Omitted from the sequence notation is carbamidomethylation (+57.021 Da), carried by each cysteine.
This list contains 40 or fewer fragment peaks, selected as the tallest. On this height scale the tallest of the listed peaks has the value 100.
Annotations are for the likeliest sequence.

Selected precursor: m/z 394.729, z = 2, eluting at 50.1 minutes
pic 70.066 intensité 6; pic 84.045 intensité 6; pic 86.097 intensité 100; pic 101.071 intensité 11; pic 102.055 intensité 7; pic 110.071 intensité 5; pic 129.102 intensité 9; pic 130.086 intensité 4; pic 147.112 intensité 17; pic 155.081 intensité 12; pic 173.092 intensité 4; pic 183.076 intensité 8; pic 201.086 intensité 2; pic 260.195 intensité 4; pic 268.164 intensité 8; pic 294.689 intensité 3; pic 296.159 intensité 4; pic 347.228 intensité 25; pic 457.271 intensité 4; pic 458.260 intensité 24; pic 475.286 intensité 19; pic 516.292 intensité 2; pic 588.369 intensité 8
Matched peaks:
mz,ion
147.112,y1+
260.195,y2+
347.228,y3+
475.286,y4+
588.369,y5+
294.689,y5++
201.086,b2+
129.102,y1-H2O+
130.086,y1-NH3+
457.271,y4-H2O+
458.260,y4-NH3+
183.076,b2-H2O+
296.159,b3-H2O+
102.055,a1+
173.092,a2+
84.045,imm E-H2O
86.097,imm L/I
101.071,imm Q
Assignment: EAIQSLK (98%)
Formula: C34H61N9O12
Theoretical neutral mass: 787.4440 Da
Bond coverage: 5 of 6
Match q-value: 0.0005
Species: Pseudomonas putida
Measured neutral mass: 787.443 Da

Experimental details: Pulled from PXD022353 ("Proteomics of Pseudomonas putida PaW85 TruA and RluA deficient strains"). The sample comes from Pseudomonas putida KT2440. Sample details: strain: PaW85 (KT2440 isogenic); material: whole cells; genotype: wild type; medium: M9 glucose + casamino acids; time: mid-log phase. Protein digestion was performed with trypsin. Instrument = LTQ Orbitrap XL.